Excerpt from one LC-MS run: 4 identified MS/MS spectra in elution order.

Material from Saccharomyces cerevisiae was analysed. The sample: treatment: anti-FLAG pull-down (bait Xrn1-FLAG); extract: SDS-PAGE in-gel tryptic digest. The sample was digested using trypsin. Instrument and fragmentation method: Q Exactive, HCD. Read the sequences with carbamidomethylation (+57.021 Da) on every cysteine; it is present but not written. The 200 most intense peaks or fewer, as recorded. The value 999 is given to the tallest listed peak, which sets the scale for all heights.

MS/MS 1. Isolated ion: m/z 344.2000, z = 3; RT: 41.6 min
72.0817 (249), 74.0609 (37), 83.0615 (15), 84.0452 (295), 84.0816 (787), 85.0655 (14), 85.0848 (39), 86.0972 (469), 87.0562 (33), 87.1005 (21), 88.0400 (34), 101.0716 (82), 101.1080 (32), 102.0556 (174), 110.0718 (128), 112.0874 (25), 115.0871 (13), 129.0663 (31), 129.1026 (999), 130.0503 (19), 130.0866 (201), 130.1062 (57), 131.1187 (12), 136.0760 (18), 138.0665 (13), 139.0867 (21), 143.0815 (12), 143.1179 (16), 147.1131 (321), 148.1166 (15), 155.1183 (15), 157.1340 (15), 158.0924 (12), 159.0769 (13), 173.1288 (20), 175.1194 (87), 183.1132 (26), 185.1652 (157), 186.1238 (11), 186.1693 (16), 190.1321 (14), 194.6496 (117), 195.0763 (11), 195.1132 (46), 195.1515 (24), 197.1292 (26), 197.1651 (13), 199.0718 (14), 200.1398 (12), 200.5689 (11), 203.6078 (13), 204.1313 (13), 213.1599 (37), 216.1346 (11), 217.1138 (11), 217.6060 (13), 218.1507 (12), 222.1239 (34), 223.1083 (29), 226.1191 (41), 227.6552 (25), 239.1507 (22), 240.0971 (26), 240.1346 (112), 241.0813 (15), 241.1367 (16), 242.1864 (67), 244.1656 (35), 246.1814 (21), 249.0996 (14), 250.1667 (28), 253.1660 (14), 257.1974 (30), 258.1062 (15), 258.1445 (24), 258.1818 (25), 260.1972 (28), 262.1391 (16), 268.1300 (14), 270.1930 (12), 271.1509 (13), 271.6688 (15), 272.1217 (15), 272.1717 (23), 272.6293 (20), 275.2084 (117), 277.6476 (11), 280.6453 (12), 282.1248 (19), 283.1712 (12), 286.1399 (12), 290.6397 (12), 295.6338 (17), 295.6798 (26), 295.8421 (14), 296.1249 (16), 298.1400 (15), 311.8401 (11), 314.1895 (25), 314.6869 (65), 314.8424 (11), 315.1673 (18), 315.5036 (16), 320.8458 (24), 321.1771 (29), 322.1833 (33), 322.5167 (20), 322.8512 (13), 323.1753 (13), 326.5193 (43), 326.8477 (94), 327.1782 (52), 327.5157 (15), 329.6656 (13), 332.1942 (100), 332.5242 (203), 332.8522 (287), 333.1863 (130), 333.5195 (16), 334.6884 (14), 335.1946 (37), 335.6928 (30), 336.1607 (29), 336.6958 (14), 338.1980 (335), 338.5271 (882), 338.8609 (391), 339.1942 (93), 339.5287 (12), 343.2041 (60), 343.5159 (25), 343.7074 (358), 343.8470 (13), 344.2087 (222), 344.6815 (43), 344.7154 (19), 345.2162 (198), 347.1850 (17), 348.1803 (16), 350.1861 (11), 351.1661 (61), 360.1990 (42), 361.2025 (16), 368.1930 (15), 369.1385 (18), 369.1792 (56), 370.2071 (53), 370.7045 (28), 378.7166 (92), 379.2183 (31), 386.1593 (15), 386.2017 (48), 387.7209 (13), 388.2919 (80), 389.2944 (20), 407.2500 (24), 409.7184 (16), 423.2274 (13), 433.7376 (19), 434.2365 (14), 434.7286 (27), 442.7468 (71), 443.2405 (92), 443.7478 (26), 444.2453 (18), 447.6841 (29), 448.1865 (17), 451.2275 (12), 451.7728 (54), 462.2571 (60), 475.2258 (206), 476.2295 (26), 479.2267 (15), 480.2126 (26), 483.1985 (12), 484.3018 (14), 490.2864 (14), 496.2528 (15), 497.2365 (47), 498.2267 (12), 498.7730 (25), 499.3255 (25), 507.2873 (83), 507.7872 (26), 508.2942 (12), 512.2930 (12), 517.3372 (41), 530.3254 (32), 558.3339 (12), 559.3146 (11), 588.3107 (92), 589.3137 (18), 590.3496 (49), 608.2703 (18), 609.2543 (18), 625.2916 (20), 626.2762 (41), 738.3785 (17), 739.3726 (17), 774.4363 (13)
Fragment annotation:
  147.1131 y1+ +K
  74.0609 y1++
  275.2084 y2+ +K
  388.2919 y3+ +L
  194.6496 y3++
  517.3372 y4+ +E
  774.4363 y6+ +EQ
  387.7209 y6++
  451.7728 y7++ +K
  386.2017 b3+ +QKE
  442.7468 b7++
  129.1026 y1-H2O+
  130.0866 y1-NH3+
  257.1974 y2-H2O+
  258.1818 y2-NH3+
  499.3255 y4-H2O+
  250.1667 y4-H2O++
  314.6869 y5-NH3++
  378.7166 y6-H2O++
  239.1507 b2-H2O+
  240.1346 b2-NH3+
  368.1930 b3-H2O+
  369.1792 b3-NH3+
  496.2528 b4-H2O+
  497.2365 b4-NH3+
  625.2916 b5-H2O+
  626.2762 b5-NH3+
  738.3785 b6-H2O+
  739.3726 b6-NH3+
  433.7376 b7-H2O++
  101.0716 a1+
  338.1980 p-H2O+++
  338.5271 p-NH3+++
  84.0452 imm. E-H2O
  84.0816 imm. K-NH3
  86.0972 imm. L/I
  101.1080 imm. K
  102.0556 imm. E
  85.0848 imm. K-NH3 13C
  87.1005 imm. L/I 13C
  130.1062 y1-H2O+ 13C
  148.1166 y1+ 13C
  195.1515 y3++ 13C
  241.1367 b2-NH3+ 13C
  338.8609 p-NH3+++ 13C
  339.1942 p-NH3+++ 13C2
  339.5287 p-NH3+++ 13C3
  379.2183 y6-H2O++ 13C
  389.2944 y3+ 13C
  434.2365 b7-H2O++ 13C
Peptide candidates: {"QKEQELKK": "fairly confident, 90%"}
Bonds covered: 7 of 7
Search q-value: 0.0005
Protein: Asparagine--tRNA ligase, cytoplasmic (DED81, P38707)

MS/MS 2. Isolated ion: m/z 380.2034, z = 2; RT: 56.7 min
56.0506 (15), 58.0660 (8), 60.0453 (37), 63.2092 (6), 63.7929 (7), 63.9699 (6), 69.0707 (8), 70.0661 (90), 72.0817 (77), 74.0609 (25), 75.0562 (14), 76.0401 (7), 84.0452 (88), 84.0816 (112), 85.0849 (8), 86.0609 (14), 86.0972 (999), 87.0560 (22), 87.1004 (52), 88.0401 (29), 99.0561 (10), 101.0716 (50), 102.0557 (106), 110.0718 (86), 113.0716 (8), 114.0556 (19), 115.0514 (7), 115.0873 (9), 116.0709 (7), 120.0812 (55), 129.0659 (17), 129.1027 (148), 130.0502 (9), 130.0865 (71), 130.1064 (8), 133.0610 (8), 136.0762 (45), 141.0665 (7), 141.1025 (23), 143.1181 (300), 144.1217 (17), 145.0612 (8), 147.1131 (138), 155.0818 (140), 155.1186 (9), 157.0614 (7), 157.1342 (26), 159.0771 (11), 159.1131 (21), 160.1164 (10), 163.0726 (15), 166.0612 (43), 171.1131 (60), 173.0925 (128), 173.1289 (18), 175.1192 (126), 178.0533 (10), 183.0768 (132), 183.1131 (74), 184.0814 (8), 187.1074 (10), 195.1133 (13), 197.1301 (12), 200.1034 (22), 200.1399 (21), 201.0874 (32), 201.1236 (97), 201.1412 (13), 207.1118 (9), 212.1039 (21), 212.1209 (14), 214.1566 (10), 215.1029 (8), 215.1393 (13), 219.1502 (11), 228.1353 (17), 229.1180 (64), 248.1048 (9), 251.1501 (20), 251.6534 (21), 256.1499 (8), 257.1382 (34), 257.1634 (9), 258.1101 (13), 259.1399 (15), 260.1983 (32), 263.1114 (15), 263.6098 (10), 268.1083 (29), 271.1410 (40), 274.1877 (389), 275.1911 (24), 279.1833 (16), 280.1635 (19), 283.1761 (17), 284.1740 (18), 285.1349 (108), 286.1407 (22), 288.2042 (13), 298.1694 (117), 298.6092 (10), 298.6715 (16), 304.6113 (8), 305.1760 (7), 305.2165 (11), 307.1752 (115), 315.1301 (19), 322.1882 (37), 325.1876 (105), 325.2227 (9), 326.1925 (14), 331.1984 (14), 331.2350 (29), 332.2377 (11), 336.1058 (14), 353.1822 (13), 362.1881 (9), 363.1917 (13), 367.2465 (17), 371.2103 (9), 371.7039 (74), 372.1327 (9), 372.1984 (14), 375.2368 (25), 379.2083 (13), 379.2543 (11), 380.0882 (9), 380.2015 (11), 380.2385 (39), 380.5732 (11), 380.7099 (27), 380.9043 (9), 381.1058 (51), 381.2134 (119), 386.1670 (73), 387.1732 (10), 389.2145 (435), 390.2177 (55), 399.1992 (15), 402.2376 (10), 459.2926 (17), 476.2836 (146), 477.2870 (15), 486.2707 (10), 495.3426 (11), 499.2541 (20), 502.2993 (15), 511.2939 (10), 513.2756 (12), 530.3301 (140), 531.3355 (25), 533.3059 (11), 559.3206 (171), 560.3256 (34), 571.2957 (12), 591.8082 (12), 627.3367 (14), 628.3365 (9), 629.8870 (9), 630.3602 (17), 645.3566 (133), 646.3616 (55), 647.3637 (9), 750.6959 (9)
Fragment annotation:
  175.1192 y1+ +R
  274.1877 y2+ +V
  389.2145 y3+ +D
  502.2993 y4+ +I
  251.6534 y4++
  559.3206 y5+ +G
  280.1635 y5++
  630.3602 y6+ +A
  201.0874 b2+ +EA
  258.1101 b3+ +G
  257.1634 y2-NH3+
  183.0768 b2-H2O+
  353.1822 b4-H2O+
  102.0557 a1+
  173.0925 a2+
  380.2015 p++
  101.0716 internal AG-CO
  129.0659 internal AG
  143.1181 internal GI-CO
  171.1131 internal GI
  187.1074 internal DV-CO
  201.1236 internal ID-CO
  215.1029 internal DV
  229.1180 internal ID
  286.1407 internal GID
  72.0817 imm. V
  84.0452 imm. E-H2O
  86.0972 imm. L/I
  88.0401 imm. D
  87.1004 imm. L/I 13C
  144.1217 internal GI-CO 13C
  184.0814 b2-H2O+ 13C
  275.1911 y2+ 13C
  390.2177 y3+ 13C
  560.3256 y5+ 13C
Peptide candidates: {"EAGIDVR": "confident, 98%"}
Bonds covered: 6 of 6
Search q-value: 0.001
Protein: Methionine aminopeptidase 2 (MAP2, P38174)

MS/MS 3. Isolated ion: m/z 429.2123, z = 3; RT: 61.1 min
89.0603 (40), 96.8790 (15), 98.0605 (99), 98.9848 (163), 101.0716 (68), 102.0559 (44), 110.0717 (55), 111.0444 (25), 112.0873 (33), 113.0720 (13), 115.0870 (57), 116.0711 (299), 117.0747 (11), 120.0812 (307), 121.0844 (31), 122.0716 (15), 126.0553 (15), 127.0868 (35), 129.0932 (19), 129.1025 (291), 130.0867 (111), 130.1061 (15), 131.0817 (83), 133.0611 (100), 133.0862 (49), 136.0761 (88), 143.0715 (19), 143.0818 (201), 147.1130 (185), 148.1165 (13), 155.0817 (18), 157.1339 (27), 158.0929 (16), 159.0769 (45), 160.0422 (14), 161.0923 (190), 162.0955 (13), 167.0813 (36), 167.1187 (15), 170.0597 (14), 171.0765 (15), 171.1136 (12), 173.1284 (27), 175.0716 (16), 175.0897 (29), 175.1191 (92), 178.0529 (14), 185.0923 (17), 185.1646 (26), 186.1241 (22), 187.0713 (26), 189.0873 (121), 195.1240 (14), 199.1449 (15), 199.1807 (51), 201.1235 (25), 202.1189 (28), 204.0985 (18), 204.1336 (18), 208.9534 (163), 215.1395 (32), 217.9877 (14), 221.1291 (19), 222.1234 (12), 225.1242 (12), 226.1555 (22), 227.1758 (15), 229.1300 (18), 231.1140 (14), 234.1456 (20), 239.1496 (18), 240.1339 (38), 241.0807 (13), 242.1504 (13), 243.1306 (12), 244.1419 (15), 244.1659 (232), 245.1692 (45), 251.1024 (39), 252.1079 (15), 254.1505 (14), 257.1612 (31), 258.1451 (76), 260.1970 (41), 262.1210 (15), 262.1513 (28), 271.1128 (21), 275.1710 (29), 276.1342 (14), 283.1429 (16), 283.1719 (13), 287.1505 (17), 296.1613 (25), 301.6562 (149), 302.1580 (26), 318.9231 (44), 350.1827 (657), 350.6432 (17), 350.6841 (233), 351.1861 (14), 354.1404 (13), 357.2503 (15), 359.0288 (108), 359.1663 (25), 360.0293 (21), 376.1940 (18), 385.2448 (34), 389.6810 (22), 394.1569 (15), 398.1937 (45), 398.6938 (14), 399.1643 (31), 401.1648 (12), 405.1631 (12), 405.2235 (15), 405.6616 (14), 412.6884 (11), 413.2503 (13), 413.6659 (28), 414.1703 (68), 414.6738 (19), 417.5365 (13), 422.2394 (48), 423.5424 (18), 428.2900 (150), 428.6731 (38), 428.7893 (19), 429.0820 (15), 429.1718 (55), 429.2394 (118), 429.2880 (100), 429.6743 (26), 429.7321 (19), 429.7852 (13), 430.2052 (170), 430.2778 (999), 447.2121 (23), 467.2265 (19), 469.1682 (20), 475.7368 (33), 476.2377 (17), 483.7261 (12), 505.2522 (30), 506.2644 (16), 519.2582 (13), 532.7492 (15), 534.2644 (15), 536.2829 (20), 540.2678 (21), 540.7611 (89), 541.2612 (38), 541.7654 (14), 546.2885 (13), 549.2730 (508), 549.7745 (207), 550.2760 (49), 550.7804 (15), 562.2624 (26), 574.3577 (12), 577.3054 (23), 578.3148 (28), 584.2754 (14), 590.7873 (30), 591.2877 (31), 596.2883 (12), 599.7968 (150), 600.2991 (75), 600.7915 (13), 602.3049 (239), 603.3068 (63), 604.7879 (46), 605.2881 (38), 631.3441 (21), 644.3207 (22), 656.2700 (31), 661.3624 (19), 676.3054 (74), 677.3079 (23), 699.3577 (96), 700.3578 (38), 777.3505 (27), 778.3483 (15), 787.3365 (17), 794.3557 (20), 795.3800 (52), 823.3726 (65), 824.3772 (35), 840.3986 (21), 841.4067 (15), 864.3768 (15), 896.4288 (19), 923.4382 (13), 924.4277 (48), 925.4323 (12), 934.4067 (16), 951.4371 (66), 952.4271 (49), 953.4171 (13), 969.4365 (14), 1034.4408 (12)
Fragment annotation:
  147.1130 y1+ +K
  275.1710 y2+ +Q
  422.2394 y3+ +F
  536.2829 y4+ +N
  475.7368 y7++ +REE
  549.2730 y8++ +F
  599.7968 y9++ +T
  189.0873 b2+ +ST
  864.3768 b7+
  129.1025 y1-H2O+
  130.0867 y1-NH3+
  257.1612 y2-H2O+
  258.1451 y2-NH3+
  519.2582 y4-NH3+
  467.2265 y7-NH3++
  540.2678 y8-H2O++
  540.7611 y8-NH3++
  590.7873 y9-H2O++
  591.2877 y9-NH3++
  171.0765 b2-H2O+
  161.0923 a2+
  405.2235 internal TFR
  534.2644 internal TFRE
  562.2624 internal FREE
  101.0716 imm. Q
  102.0559 imm. E
  112.0873 imm. R-NH3
  120.0812 imm. F
  121.0844 imm. F 13C
  130.1061 y1-H2O+ 13C
  148.1165 y1+ 13C
  162.0955 a2+ 13C
  476.2377 y7++ 13C
  541.2612 y8-NH3++ 13C
  541.7654 y8-NH3++ 13C2
  549.7745 y8++ 13C
  550.2760 y8++ 13C2
  550.7804 y8++ 13C3
  600.2991 y9++ 13C
Peptide candidates: {"STFREENFQK": "confident, 99%"}
Bonds covered: 7 of 9
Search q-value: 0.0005
Protein: ATP-dependent RNA helicase DOB1 (MTR4, P47047)

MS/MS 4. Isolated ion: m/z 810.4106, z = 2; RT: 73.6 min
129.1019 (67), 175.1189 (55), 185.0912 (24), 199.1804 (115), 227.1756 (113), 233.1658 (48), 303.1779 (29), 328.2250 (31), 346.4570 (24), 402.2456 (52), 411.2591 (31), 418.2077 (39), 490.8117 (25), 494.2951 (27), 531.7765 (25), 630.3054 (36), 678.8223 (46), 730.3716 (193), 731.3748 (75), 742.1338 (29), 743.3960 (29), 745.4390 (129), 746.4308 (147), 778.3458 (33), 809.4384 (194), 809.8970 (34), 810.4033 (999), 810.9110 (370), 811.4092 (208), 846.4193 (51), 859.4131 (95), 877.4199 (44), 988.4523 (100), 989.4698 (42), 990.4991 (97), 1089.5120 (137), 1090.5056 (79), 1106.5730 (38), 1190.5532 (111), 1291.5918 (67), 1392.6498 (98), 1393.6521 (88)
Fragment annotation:
  175.1189 y1+ +R
  303.1779 y3+ +GA
  402.2456 y4+ +V
  778.3458 y7+ +CTD
  877.4199 y8+ +V
  990.4991 y9+ +L
  630.3054 b6+
  743.3960 b7+ +L
  859.4131 y8-H2O+
  678.8223 b13-H2O++
  810.4033 p++
  810.9110 p++ 13C
  811.4092 p++ 13C2
Peptide candidates: {"KDESGILVCTDVGAR": "fairly confident, 90%"}
Bonds covered: 6 of 14
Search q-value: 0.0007
Protein: ATP-dependent RNA helicase MSS116, mitochondrial (MSS116, P15424)
Probably mixed in: ILTTTTEEPSLEER (2+, m/z 809.91): b2+ 227.1756, b3+ 328.2250, y6+ 730.3716, y8+ 988.4523, y9+ 1089.5120, y10+ 1190.5532, y11+ 1291.5918, y12+ 1392.6498